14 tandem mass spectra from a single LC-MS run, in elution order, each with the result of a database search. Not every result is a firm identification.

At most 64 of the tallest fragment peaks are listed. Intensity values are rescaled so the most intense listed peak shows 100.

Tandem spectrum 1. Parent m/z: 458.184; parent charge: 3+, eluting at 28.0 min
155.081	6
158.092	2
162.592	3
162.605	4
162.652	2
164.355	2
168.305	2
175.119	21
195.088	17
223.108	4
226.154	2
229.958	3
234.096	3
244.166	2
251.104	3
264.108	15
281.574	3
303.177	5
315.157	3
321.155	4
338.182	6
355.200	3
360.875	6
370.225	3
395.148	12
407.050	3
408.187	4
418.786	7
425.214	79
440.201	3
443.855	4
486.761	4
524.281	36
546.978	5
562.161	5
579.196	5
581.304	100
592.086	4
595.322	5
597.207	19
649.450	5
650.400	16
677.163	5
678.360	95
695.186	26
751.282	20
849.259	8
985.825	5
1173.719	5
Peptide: GHS[+79.9663]MSDPGVSYR (likely, 80%); alternatively GHSMS[+79.9663]DPGVSYR (unlikely, 15%)
The peaks do not settle the modification site.
Precursor neutral mass: 1371.530 Da
Fragment assignments for the first candidate:
155.081	6	internal PG
158.092	2	y1-17
162.592	3	unassigned
162.605	4	unassigned
162.652	2	unassigned
164.355	2	unassigned
168.305	2	unassigned
175.119	21	y1
195.088	17	b2
223.108	4	internal SY-28
226.154	2	unassigned
229.958	3	unassigned
234.096	3	unassigned
244.166	2	unassigned
251.104	3	internal SY
264.108	15	b3-98
281.574	3	b5-18^2
303.177	5	unassigned
315.157	3	unassigned
321.155	4	y2-17
338.182	6	y2
355.200	3	unassigned
360.875	6	unassigned
370.225	3	unassigned
395.148	12	b4-98
407.050	3	unassigned
408.187	4	y3-17
418.786	7	unassigned
425.214	79	y3
440.201	3	unassigned
443.855	4	unassigned
486.761	4	unassigned
524.281	36	y4
546.978	5	unassigned
562.161	5	unassigned
579.196	5	unassigned
581.304	100	y5
592.086	4	unassigned
595.322	5	unassigned
597.207	19	b6-98
649.450	5	unassigned
650.400	16	unassigned
677.163	5	unassigned
678.360	95	y6
695.186	26	b6
751.282	20	b8-98
849.259	8	b8
985.825	5	unassigned
1173.719	5	unassigned

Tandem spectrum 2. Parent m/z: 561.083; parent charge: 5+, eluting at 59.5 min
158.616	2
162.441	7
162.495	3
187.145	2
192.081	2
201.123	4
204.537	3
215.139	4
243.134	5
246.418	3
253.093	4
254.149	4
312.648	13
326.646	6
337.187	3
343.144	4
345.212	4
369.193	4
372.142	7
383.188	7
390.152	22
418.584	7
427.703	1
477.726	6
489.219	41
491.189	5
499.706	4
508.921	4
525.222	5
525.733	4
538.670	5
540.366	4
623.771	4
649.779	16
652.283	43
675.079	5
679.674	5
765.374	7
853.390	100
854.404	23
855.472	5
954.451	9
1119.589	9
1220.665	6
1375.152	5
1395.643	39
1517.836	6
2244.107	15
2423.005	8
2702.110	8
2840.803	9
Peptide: DHHVYLEGTLLKPNMVTPGHGC[+57.0215]PTK (probable, 90%)
PTMs: carbamidomethylation on C22
Precursor neutral mass: 2800.379 Da
Fragment assignments:
158.616	2	unassigned
162.441	7	unassigned
162.495	3	unassigned
187.145	2	internal TL-28
192.081	2	unassigned
201.123	4	internal VT
204.537	3	unassigned
215.139	4	internal TL
243.134	5	internal LE
246.418	3	unassigned
253.093	4	b2
254.149	4	unassigned
312.648	13	unassigned
326.646	6	b5^2
337.187	3	unassigned
343.144	4	internal PNM
345.212	4	y3
369.193	4	unassigned
372.142	7	b3-18
383.188	7	b6^2
390.152	22	b3
418.584	7	unassigned
427.703	1	unassigned
477.726	6	y9^2
489.219	41	b4
491.189	5	unassigned
499.706	4	unassigned
508.921	4	unassigned
525.222	5	unassigned
525.733	4	unassigned
538.670	5	unassigned
540.366	4	unassigned
623.771	4	unassigned
649.779	16	unassigned
652.283	43	b5
675.079	5	unassigned
679.674	5	y19^3
765.374	7	b6
853.390	100	y8
854.404	23	unassigned
855.472	5	unassigned
954.451	9	y9
1119.589	9	unassigned
1220.665	6	unassigned
1375.152	5	unassigned
1395.643	39	y13
1517.836	6	unassigned
2244.107	15	unassigned
2423.005	8	unassigned
2702.110	8	unassigned
2840.803	9	unassigned

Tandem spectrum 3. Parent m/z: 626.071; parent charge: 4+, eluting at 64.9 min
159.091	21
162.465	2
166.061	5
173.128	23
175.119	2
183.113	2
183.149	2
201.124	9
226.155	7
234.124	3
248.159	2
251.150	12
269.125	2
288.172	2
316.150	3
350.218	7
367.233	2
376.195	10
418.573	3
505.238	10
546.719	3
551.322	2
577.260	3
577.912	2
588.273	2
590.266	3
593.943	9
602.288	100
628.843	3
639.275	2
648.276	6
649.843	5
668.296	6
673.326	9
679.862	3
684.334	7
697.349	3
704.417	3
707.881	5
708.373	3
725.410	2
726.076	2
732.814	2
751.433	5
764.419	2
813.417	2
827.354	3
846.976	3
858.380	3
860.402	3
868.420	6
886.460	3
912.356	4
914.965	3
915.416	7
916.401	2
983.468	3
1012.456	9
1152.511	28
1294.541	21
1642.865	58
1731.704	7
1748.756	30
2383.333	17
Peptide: IHVLKEHN[+0.9840]GQVTGIDWAPESNR (probable, 85%)
PTMs: deamidation on N8
Precursor neutral mass: 2500.255 Da
Fragment assignments:
159.091	21	immonium W
162.465	2	unassigned
166.061	5	unassigned
173.128	23	internal VT-28
175.119	2	y1
183.113	2	internal VT-18
183.149	2	unassigned
201.124	9	internal VT
226.155	7	unassigned
234.124	3	unassigned
248.159	2	unassigned
251.150	12	b2
269.125	2	unassigned
288.172	2	unassigned
316.150	3	unassigned
350.218	7	b3
367.233	2	unassigned
376.195	10	y3
418.573	3	unassigned
505.238	10	y4
546.719	3	unassigned
551.322	2	unassigned
577.260	3	unassigned
577.912	2	unassigned
588.273	2	unassigned
590.266	3	unassigned
593.943	9	unassigned
602.288	100	y5
628.843	3	b11^2
639.275	2	unassigned
648.276	6	unassigned
649.843	5	unassigned
668.296	6	unassigned
673.326	9	y6
679.862	3	unassigned
684.334	7	unassigned
697.349	3	unassigned
704.417	3	unassigned
707.881	5	b13^2
708.373	3	unassigned
725.410	2	unassigned
726.076	2	unassigned
732.814	2	unassigned
751.433	5	unassigned
764.419	2	b14^2
813.417	2	b15-17^2
827.354	3	unassigned
846.976	3	unassigned
858.380	3	unassigned
860.402	3	unassigned
868.420	6	unassigned
886.460	3	unassigned
912.356	4	unassigned
914.965	3	b16^2
915.416	7	unassigned
916.401	2	unassigned
983.468	3	unassigned
1012.456	9	unassigned
1152.511	28	unassigned
1294.541	21	unassigned
1642.865	58	b15
1731.704	7	unassigned
1748.756	30	unassigned
2383.333	17	unassigned

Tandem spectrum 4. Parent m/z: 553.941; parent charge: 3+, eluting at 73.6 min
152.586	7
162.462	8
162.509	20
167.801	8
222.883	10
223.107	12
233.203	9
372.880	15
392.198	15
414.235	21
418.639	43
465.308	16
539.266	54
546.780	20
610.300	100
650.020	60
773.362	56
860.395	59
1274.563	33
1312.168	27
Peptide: VSAKN[+0.9840]GLESYAFNMK (probable, 90%)
PTMs: deamidation on N5
Precursor neutral mass: 1658.801 Da
Fragment assignments:
152.586	7	unassigned
162.462	8	unassigned
162.509	20	unassigned
167.801	8	unassigned
222.883	10	unassigned
223.107	12	unassigned
233.203	9	unassigned
372.880	15	unassigned
392.198	15	y3
414.235	21	internal KN[+0.9840]GL
418.639	43	unassigned
465.308	16	unassigned
539.266	54	y4
546.780	20	unassigned
610.300	100	y5
650.020	60	unassigned
773.362	56	y6
860.395	59	y7
1274.563	33	y11
1312.168	27	unassigned

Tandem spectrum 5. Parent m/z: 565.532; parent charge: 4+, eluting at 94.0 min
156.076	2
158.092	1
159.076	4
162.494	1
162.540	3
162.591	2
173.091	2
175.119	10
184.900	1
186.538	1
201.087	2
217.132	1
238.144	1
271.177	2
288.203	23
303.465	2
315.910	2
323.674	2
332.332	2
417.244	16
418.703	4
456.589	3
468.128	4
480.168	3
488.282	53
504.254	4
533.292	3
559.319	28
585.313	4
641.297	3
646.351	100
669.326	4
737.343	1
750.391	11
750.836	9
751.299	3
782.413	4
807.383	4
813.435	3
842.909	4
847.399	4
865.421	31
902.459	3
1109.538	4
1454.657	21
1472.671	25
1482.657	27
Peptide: EAFRVFDKDGN[+0.9840]GYISAAELR (possible, 40%)
Precursor neutral mass: 2258.099 Da
Fragment assignments:
156.076	2	unassigned
158.092	1	y1-17
159.076	4	internal SA
162.494	1	unassigned
162.540	3	unassigned
162.591	2	unassigned
173.091	2	a2
175.119	10	y1
184.900	1	unassigned
186.538	1	unassigned
201.087	2	b2
217.132	1	unassigned
238.144	1	unassigned
271.177	2	y2-17
288.203	23	y2
303.465	2	unassigned
315.910	2	unassigned
323.674	2	unassigned
332.332	2	unassigned
417.244	16	y3
418.703	4	unassigned
456.589	3	unassigned
468.128	4	unassigned
480.168	3	unassigned
488.282	53	y4
504.254	4	b4
533.292	3	unassigned
559.319	28	y5
585.313	4	b5-18
641.297	3	unassigned
646.351	100	y6
669.326	4	unassigned
737.343	1	unassigned
750.391	11	b6
750.836	9	b13^2
751.299	3	unassigned
782.413	4	unassigned
807.383	4	b14^2
813.435	3	unassigned
842.909	4	unassigned
847.399	4	unassigned
865.421	31	b7
902.459	3	unassigned
1109.538	4	unassigned
1454.657	21	unassigned
1472.671	25	unassigned
1482.657	27	b13-18

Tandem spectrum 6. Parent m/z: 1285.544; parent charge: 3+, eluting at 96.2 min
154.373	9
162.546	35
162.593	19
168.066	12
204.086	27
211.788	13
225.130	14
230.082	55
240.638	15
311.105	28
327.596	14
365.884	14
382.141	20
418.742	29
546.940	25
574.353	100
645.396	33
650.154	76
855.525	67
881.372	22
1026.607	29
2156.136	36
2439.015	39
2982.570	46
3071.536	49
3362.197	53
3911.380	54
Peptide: YM[+15.9949]AENPTAGLTQEEDEEEVDYDS[+79.9663]DGNPIAPTTKK picked at isotope +1 (unlikely, 30%); alternatively YM[+15.9949]AENPTAGLT[+79.9663]QEEDEEEVDYDSDGNPIAPTTKK picked at isotope +1 (unlikely, 10%); alternatively YM[+15.9949]AENPT[+79.9663]AGLTQEEDEEEVDYDSDGNPIAPTTKK picked at isotope +1 (unlikely, 10%); alternatively YM[+15.9949]AENPTAGLTQEEDEEEVDY[+79.9663]DSDGNPIAPTTKK picked at isotope +1 (unlikely, 5%)
The peaks do not settle the modification site.
Precursor neutral mass: 3853.610 Da (M+1 peak)
Fragment assignments for the first candidate:
154.373	9	unassigned
162.546	35	unassigned
162.593	19	unassigned
168.066	12	unassigned
204.086	27	unassigned
211.788	13	unassigned
225.130	14	unassigned
230.082	55	unassigned
240.638	15	unassigned
311.105	28	b2
327.596	14	unassigned
365.884	14	unassigned
382.141	20	b3
418.742	29	unassigned
546.940	25	unassigned
574.353	100	y5
645.396	33	y6
650.154	76	unassigned
855.525	67	y8
881.372	22	unassigned
1026.607	29	unassigned
2156.136	36	unassigned
2439.015	39	unassigned
2982.570	46	unassigned
3071.536	49	unassigned
3362.197	53	unassigned
3911.380	54	unassigned

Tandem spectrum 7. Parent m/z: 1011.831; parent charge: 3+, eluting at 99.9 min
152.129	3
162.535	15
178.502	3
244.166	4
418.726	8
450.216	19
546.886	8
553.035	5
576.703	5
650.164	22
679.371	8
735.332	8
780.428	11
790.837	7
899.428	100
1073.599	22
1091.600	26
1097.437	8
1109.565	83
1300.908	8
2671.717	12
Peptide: no confident match
Precursor neutral mass: 3032.471 Da

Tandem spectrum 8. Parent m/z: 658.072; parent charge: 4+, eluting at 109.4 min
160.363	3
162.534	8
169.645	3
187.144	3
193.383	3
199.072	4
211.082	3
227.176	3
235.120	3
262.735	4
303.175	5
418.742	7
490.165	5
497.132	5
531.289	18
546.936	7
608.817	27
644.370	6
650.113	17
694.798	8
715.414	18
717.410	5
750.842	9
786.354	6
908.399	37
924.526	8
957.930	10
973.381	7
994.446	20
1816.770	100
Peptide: DRDQMQVERDNLAEDVALLN[+0.9840]QR (probable, 85%)
PTMs: deamidation on N20
Precursor neutral mass: 2628.259 Da
Fragment assignments:
160.363	3	unassigned
162.534	8	unassigned
169.645	3	unassigned
187.144	3	unassigned
193.383	3	unassigned
199.072	4	unassigned
211.082	3	unassigned
227.176	3	unassigned
235.120	3	unassigned
262.735	4	unassigned
303.175	5	y2
418.742	7	unassigned
490.165	5	unassigned
497.132	5	unassigned
531.289	18	y4
546.936	7	unassigned
608.817	27	unassigned
644.370	6	y5
650.113	17	unassigned
694.798	8	unassigned
715.414	18	y6
717.410	5	unassigned
750.842	9	b12^2
786.354	6	b13^2
908.399	37	b15^2
924.526	8	unassigned
957.930	10	b16^2
973.381	7	unassigned
994.446	20	unassigned
1816.770	100	unassigned

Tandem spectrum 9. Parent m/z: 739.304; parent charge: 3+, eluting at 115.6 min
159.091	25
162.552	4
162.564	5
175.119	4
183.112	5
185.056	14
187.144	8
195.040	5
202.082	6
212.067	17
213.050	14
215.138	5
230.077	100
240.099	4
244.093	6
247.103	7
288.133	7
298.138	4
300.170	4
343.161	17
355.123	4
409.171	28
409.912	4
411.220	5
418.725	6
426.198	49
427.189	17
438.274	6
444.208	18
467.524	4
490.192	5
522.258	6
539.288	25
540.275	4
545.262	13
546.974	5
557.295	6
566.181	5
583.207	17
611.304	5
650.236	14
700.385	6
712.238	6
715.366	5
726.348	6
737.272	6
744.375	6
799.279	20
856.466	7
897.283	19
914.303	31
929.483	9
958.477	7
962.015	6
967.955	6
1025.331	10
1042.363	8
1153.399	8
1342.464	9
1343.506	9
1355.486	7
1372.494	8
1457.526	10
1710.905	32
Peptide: DNLTLWTSDQQDSEAGDANN + a sodium ion in place of a proton (+21.982 Da) (site open) (probable, 90%)
Precursor neutral mass: 2214.890 Da
Fragment assignments:
159.091	25	immonium W
162.552	4	unassigned
162.564	5	unassigned
175.119	4	unassigned
183.112	5	unassigned
185.056	14	unassigned
187.144	8	internal LT-28
195.040	5	unassigned
202.082	6	a2
212.067	17	b2-18
213.050	14	b2-17
215.138	5	internal LT
230.077	100	b2
240.099	4	unassigned
244.093	6	internal DQ
247.103	7	y2
288.133	7	internal WT
298.138	4	unassigned
300.170	4	internal LW
343.161	17	b3
355.123	4	unassigned
409.171	28	unassigned
409.912	4	unassigned
411.220	5	unassigned
418.725	6	unassigned
426.198	49	b4-18
427.189	17	b4-17
438.274	6	unassigned
444.208	18	b4
467.524	4	unassigned
490.192	5	internal WTSD
522.258	6	unassigned
539.288	25	b5-18
540.275	4	b5-17
545.262	13	unassigned
546.974	5	unassigned
557.295	6	b5
566.181	5	y6-17
583.207	17	y6
611.304	5	unassigned
650.236	14	unassigned
700.385	6	unassigned
712.238	6	y7
715.366	5	unassigned
726.348	6	b6-17
737.272	6	unassigned
744.375	6	unassigned
799.279	20	y8
856.466	7	unassigned
897.283	19	y9-17
914.303	31	y9
929.483	9	unassigned
958.477	7	unassigned
962.015	6	unassigned
967.955	6	unassigned
1025.331	10	y10-17
1042.363	8	y10
1153.399	8	y11-17
1342.464	9	unassigned
1343.506	9	unassigned
1355.486	7	unassigned
1372.494	8	y13
1457.526	10	unassigned
1710.905	32	unassigned

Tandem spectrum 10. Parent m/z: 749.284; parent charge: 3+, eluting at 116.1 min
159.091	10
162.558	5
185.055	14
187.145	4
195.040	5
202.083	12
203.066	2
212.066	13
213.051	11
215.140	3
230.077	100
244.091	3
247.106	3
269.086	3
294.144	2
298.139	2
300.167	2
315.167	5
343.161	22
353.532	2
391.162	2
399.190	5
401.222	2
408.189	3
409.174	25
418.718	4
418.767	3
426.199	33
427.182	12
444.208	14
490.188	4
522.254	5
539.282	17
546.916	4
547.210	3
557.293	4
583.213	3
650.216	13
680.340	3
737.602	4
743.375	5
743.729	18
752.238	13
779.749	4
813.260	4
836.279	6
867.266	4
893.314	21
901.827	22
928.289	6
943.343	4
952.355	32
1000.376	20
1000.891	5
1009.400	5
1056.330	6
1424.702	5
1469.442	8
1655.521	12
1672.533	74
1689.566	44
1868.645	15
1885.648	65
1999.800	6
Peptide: DNLTLWTS[+79.9663]DNQGDGEDAEEG (possible, 60%); alternatively DNLTLWT[+79.9663]SDNQGDGEDAEEG (unlikely, 25%)
The peaks do not settle the modification site.
Source protein: 14-3-3 protein beta/alpha-A-like (LOC113059726, A0A6P6LKF9)
Precursor neutral mass: 2244.830 Da
Fragment assignments for the first candidate:
159.091	10	immonium W
162.558	5	unassigned
185.055	14	unassigned
187.145	4	internal LT-28
195.040	5	unassigned
202.083	12	a2
203.066	2	unassigned
212.066	13	b2-18
213.051	11	b2-17
215.140	3	internal LT
230.077	100	b2
244.091	3	unassigned
247.106	3	unassigned
269.086	3	unassigned
294.144	2	unassigned
298.139	2	unassigned
300.167	2	unassigned
315.167	5	a3
343.161	22	b3
353.532	2	unassigned
391.162	2	unassigned
399.190	5	unassigned
401.222	2	internal TLW
408.189	3	unassigned
409.174	25	unassigned
418.718	4	unassigned
418.767	3	unassigned
426.199	33	b4-18
427.182	12	b4-17
444.208	14	b4
490.188	4	unassigned
522.254	5	unassigned
539.282	17	b5-18
546.916	4	unassigned
547.210	3	unassigned
557.293	4	b5
583.213	3	unassigned
650.216	13	unassigned
680.340	3	unassigned
737.602	4	unassigned
743.375	5	b6
743.729	18	unassigned
752.238	13	unassigned
779.749	4	unassigned
813.260	4	unassigned
836.279	6	unassigned
867.266	4	unassigned
893.314	21	unassigned
901.827	22	unassigned
928.289	6	unassigned
943.343	4	unassigned
952.355	32	unassigned
1000.376	20	unassigned
1000.891	5	unassigned
1009.400	5	unassigned
1056.330	6	unassigned
1424.702	5	unassigned
1469.442	8	unassigned
1655.521	12	unassigned
1672.533	74	y15-17
1689.566	44	y15
1868.645	15	unassigned
1885.648	65	unassigned
1999.800	6	unassigned

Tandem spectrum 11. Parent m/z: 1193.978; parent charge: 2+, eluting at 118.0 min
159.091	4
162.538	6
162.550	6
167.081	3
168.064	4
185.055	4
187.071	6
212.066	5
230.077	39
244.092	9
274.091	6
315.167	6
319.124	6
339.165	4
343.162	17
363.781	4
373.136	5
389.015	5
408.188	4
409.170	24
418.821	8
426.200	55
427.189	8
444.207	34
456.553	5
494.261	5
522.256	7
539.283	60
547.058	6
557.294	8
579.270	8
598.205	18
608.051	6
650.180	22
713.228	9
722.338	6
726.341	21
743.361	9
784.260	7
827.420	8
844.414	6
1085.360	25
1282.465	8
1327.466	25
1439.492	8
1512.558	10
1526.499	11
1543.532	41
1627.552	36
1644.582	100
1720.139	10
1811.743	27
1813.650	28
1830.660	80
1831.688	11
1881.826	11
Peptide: DNLTLWTSENQGDEADAGEGEN with a sodium ion in place of a proton (+21.982 Da) (unlocalised) (probable, 90%)
Source protein: 14-3-3 protein beta/alpha-A (LOC113050233, A0A6P6K944)
Precursor neutral mass: 2385.941 Da
Fragment assignments:
159.091	4	immonium W
162.538	6	unassigned
162.550	6	unassigned
167.081	3	unassigned
168.064	4	unassigned
185.055	4	unassigned
187.071	6	internal AD
212.066	5	b2-18
230.077	39	b2
244.092	9	y2-18
274.091	6	unassigned
315.167	6	a3
319.124	6	y3
339.165	4	unassigned
343.162	17	b3
363.781	4	unassigned
373.136	5	internal GDEA
389.015	5	unassigned
408.188	4	unassigned
409.170	24	unassigned
418.821	8	unassigned
426.200	55	b4-18
427.189	8	b4-17
444.207	34	b4
456.553	5	unassigned
494.261	5	unassigned
522.256	7	unassigned
539.283	60	b5-18
547.058	6	unassigned
557.294	8	b5
579.270	8	unassigned
598.205	18	y6
608.051	6	unassigned
650.180	22	unassigned
713.228	9	y7
722.338	6	unassigned
726.341	21	b6-17
743.361	9	b6
784.260	7	y8
827.420	8	unassigned
844.414	6	b7
1085.360	25	y11
1282.465	8	unassigned
1327.466	25	y13
1439.492	8	y14-17
1512.558	10	unassigned
1526.499	11	y15-17
1543.532	41	y15
1627.552	36	y16-17
1644.582	100	y16
1720.139	10	unassigned
1811.743	27	unassigned
1813.650	28	y17-17
1830.660	80	y17
1831.688	11	unassigned
1881.826	11	unassigned

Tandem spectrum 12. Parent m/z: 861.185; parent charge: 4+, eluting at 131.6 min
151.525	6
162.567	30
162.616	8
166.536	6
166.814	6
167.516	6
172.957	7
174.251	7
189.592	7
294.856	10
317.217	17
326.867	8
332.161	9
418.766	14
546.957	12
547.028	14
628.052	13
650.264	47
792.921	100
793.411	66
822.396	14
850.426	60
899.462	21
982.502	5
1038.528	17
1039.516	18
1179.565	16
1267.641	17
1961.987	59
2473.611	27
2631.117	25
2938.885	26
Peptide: DKITGQSLGYGFVNYVDPNDADKAINTLN[+0.9840]GLK (possible, 50%); alternatively DKITGQSLGYGFVNYVDPN[+0.9840]DADKAINTLNGLK (unlikely, 5%)
The peaks do not settle the modification site.
Precursor neutral mass: 3440.711 Da
Fragment assignments for the first candidate:
151.525	6	unassigned
162.567	30	unassigned
162.616	8	unassigned
166.536	6	unassigned
166.814	6	unassigned
167.516	6	unassigned
172.957	7	unassigned
174.251	7	unassigned
189.592	7	unassigned
294.856	10	unassigned
317.217	17	y3
326.867	8	unassigned
332.161	9	unassigned
418.766	14	unassigned
546.957	12	unassigned
547.028	14	unassigned
628.052	13	unassigned
650.264	47	unassigned
792.921	100	y15^2
793.411	66	unassigned
822.396	14	b15^2
850.426	60	y16^2
899.462	21	unassigned
982.502	5	unassigned
1038.528	17	y19^2
1039.516	18	unassigned
1179.565	16	unassigned
1267.641	17	b12
1961.987	59	y18
2473.611	27	unassigned
2631.117	25	unassigned
2938.885	26	unassigned

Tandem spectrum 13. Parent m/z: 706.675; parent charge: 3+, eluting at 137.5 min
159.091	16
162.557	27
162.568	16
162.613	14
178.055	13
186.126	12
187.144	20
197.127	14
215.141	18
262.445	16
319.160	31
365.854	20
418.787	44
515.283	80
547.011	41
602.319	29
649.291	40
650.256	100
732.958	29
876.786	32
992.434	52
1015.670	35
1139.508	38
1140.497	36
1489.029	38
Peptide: DKPMYDEIFYTLSPVN[+0.9840]GK (unlikely, 35%)
Precursor neutral mass: 2117.003 Da
Fragment assignments:
159.091	16	unassigned
162.557	27	unassigned
162.568	16	unassigned
162.613	14	unassigned
178.055	13	unassigned
186.126	12	unassigned
187.144	20	unassigned
197.127	14	unassigned
215.141	18	unassigned
262.445	16	unassigned
319.160	31	y3
365.854	20	unassigned
418.787	44	unassigned
515.283	80	y5
547.011	41	unassigned
602.319	29	y6
649.291	40	unassigned
650.256	100	unassigned
732.958	29	unassigned
876.786	32	unassigned
992.434	52	b8
1015.670	35	unassigned
1139.508	38	b9
1140.497	36	unassigned
1489.029	38	unassigned

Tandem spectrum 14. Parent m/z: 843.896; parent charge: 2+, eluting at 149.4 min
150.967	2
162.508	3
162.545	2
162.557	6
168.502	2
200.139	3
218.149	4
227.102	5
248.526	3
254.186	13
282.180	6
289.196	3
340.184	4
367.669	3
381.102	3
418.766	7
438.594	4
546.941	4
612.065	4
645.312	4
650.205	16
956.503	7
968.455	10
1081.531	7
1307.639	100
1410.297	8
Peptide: LS[+79.9663]VPELTQQMFDAK (likely, 80%)
Precursor neutral mass: 1685.777 Da
Fragment assignments:
150.967	2	unassigned
162.508	3	unassigned
162.545	2	unassigned
162.557	6	unassigned
168.502	2	unassigned
200.139	3	y2-18
218.149	4	y2
227.102	5	internal PE
248.526	3	unassigned
254.186	13	unassigned
282.180	6	b3-98
289.196	3	unassigned
340.184	4	internal PEL
367.669	3	unassigned
381.102	3	unassigned
418.766	7	unassigned
438.594	4	unassigned
546.941	4	unassigned
612.065	4	unassigned
645.312	4	y11-18^2
650.205	16	unassigned
956.503	7	unassigned
968.455	10	y8
1081.531	7	y9
1307.639	100	y11
1410.297	8	unassigned

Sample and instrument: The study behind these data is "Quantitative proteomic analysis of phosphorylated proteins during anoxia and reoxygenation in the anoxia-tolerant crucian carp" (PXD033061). Derived from Carassius carassius. Brain tissue lysed, acetone-precipitated, reduced, alkylated and trypsin-digested; phosphopeptides enriched on TiO2; nano-LC C18 50 cm, 180 min gradient; Q Exactive data-dependent top-10 HCD, label-free quantitation. Recorded for this sample: material: brain; extract: phosphopeptides (TiO2 enrichment). Digestion enzyme: trypsin. The instrument in this experiment was Q Exactive.